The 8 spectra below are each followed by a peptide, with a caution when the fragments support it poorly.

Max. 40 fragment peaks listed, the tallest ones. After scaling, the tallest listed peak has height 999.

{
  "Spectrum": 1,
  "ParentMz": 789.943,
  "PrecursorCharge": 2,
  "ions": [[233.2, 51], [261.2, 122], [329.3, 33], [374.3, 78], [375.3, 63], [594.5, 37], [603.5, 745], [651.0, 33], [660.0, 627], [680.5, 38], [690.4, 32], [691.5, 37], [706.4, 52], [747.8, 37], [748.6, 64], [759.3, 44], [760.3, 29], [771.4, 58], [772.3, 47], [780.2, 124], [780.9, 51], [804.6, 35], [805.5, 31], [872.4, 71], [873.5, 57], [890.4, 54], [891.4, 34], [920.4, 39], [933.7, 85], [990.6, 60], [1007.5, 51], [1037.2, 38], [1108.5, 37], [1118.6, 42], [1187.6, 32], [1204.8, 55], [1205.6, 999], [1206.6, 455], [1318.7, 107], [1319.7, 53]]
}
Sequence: FLLPTSDVFAIVEK - near certain, 99%
Bond coverage: 7 of 13
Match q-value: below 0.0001
Residues the ladder does not order: F1-L2, D7-V8, F9-I11, V12-K14
Explained peaks: y3+ (375.3), y6+ (706.4), y8+ (920.4), y9+ (1007.5), y10+ (1108.5), y11+ (1205.6), y11++ (603.5), y12+ (1318.7), y12++ (660.0), b2+ (261.2), b3+ (374.3), b8+ (873.5), b11+ (1204.8), a2+ (233.2), parent-H2O++ (780.9), y11+ isotope (1206.6), y12+ isotope (1319.7)

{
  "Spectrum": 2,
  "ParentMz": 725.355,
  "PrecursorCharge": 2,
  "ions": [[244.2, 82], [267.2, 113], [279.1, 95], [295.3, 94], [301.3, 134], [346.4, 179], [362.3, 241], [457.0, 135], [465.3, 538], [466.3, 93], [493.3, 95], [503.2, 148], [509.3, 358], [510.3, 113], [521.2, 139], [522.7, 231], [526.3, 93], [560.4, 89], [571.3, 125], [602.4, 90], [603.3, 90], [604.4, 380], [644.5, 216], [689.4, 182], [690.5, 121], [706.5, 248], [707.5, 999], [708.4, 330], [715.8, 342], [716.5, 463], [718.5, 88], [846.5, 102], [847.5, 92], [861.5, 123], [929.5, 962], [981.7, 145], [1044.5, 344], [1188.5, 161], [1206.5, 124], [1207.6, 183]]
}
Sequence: EIYDPNFQQAPK - near certain, 99%
Bond coverage: 6 of 11
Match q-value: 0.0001
Residues the ladder does not order: E1-I2, P5-N6, Q8-A10, P11-K12
Explained peaks: y2+ (244.2), y5+ (571.3), y6+ (718.5), y8+ (929.5), y8++ (465.3), y9+ (1044.5), y10+ (1207.6), y10++ (604.4), b4+ (521.2), b10+ (1206.5), b4-H2O+ (503.2), b7-H2O+ (861.5), b10-H2O+ (1188.5), a4+ (493.3), parent-H2O++ (716.5)

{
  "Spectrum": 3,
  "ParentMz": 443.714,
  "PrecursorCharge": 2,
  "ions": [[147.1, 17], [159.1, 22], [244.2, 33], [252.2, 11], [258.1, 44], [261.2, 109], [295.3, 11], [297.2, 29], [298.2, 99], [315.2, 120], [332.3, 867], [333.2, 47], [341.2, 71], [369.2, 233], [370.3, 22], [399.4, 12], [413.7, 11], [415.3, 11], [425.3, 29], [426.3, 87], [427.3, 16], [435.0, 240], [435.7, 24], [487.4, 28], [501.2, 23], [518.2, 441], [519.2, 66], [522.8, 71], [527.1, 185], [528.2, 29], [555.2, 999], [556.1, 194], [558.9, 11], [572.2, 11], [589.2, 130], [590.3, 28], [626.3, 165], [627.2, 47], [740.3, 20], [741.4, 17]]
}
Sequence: [Gln->pyro-Glu]-QWAWANK - near certain, 99%
Bond coverage: 5 of 6
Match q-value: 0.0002
Residues the ladder does not order: Q1-W2
Explained peaks: y1+ (147.1), y2+ (261.2), y3+ (332.3), y4+ (518.2), y5+ (589.2), b2+ (298.2), b3+ (369.2), b4+ (555.2), b5+ (626.3), b6+ (740.3), y2-NH3+ (244.2), y3-NH3+ (315.2), y4-NH3+ (501.2), a3+ (341.2), parent-H2O++ (435.0), immonium W (159.1), b3+ isotope (370.3), y4+ isotope (519.2), b4+ isotope (556.1), y5+ isotope (590.3), b5+ isotope (627.2)

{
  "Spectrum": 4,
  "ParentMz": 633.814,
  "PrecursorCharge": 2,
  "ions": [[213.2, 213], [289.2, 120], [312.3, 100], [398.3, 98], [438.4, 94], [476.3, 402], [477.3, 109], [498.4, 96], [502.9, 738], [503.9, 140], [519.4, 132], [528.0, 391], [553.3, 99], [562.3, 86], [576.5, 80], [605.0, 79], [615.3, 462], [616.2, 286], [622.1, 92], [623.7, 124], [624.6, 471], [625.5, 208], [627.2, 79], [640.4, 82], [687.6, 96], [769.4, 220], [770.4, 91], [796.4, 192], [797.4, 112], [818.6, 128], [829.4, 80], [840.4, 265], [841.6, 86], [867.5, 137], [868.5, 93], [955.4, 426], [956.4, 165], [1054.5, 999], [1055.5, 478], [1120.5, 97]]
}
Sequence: IVVDAESDYQK - near certain, 99%
Bond coverage: 8 of 10
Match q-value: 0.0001
Residues the ladder does not order: I1-V2, Y9-Q10
Explained peaks: y3+ (438.4), y4+ (553.3), y5+ (640.4), y6+ (769.4), y7+ (840.4), y8+ (955.4), y9+ (1054.5), y9++ (528.0), b2+ (213.2), b3+ (312.3), b5+ (498.4), b6+ (627.2), b8+ (829.4), b10+ (1120.5), parent-H2O++ (624.6), y6+ isotope (770.4), y8+ isotope (956.4), y9+ isotope (1055.5)

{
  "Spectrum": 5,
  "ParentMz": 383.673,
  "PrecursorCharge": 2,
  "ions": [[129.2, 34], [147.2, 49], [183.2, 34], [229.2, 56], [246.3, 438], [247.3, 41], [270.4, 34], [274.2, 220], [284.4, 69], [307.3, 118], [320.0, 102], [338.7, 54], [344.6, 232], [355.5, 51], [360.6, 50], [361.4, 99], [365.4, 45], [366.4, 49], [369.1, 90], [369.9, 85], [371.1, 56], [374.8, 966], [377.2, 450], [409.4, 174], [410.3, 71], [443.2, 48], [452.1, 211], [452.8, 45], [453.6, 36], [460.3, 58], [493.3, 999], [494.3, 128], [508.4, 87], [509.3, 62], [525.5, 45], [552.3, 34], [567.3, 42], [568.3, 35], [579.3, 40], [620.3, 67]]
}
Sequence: EGSVSC[Carbamidomethyl]K - likely, 75%
Explained peaks: y1+ (147.2), y2+ (307.3), y4+ (493.3), b3+ (274.2), b5+ (460.3), y1-H2O+ (129.2), y3-NH3+ (377.2), a3+ (246.3), parent-H2O++ (374.8), y4+ isotope (494.3)

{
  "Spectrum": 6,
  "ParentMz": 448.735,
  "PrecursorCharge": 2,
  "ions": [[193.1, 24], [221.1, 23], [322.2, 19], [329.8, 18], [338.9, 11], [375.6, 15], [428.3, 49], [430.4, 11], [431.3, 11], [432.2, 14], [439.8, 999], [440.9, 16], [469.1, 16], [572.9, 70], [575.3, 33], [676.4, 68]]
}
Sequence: GYTFPGVR - very likely, 90%
Bond coverage: 3 of 7
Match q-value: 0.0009
Residues the ladder does not order: G1-Y2, P5-R8
Explained peaks: y4+ (428.3), y5+ (575.3), y6+ (676.4), b2+ (221.1), a2+ (193.1), parent-H2O++ (439.8)

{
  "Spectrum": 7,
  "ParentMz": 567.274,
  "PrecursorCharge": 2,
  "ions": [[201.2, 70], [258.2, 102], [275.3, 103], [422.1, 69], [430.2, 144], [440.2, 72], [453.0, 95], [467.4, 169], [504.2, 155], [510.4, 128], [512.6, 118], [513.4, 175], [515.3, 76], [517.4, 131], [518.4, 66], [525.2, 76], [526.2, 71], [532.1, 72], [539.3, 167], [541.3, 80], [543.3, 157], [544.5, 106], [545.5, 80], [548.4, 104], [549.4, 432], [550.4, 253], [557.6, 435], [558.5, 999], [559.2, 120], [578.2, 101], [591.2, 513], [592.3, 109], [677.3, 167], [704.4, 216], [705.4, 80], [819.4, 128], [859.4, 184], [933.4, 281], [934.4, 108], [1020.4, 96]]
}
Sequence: LSNDLSNDQK - near certain, 99%
Bond coverage: 7 of 9
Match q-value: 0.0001
Residues the ladder does not order: N7-D8, Q9-K10
Explained peaks: y4+ (504.2), y5+ (591.2), y6+ (704.4), y7+ (819.4), y8+ (933.4), y8++ (467.4), y9+ (1020.4), b2+ (201.2), b4+ (430.2), b5+ (543.3), b8+ (859.4), y2-NH3+ (258.2), b5-H2O+ (525.2), a5+ (515.3), parent-H2O++ (558.5), y5+ isotope (592.3), y6+ isotope (705.4), y8+ isotope (934.4)

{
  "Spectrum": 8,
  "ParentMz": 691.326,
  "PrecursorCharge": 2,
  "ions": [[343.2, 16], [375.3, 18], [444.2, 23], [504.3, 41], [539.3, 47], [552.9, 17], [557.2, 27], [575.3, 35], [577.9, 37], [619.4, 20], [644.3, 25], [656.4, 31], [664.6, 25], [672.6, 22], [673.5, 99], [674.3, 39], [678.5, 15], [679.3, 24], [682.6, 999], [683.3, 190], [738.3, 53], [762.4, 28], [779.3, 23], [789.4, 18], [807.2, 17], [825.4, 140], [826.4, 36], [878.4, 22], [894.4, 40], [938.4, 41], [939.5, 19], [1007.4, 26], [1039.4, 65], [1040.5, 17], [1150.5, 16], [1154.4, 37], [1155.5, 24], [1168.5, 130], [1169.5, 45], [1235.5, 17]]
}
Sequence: QVFIDC[Carbamidomethyl]FHSTK - very likely, 90%
Bond coverage: 4 of 10
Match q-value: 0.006
Residues the ladder does not order: Q1-V2, C6-K11
Explained peaks: y6+ (779.3), y7+ (894.4), y8+ (1007.4), y8++ (504.3), y9+ (1154.4), y9++ (577.9), y6-NH3+ (762.4), a5+ (575.3), parent-H2O++ (682.6), y9+ isotope (1155.5)

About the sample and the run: The sample was taken from Magallana gigas. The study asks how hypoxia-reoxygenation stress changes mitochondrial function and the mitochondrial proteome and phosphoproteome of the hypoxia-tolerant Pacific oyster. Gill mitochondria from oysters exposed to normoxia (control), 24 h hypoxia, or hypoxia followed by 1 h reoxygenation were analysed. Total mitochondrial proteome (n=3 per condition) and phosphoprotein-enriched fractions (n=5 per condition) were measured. Protease: trypsin. Fragments were measured at unit resolution, so match them within 0.5 m/z.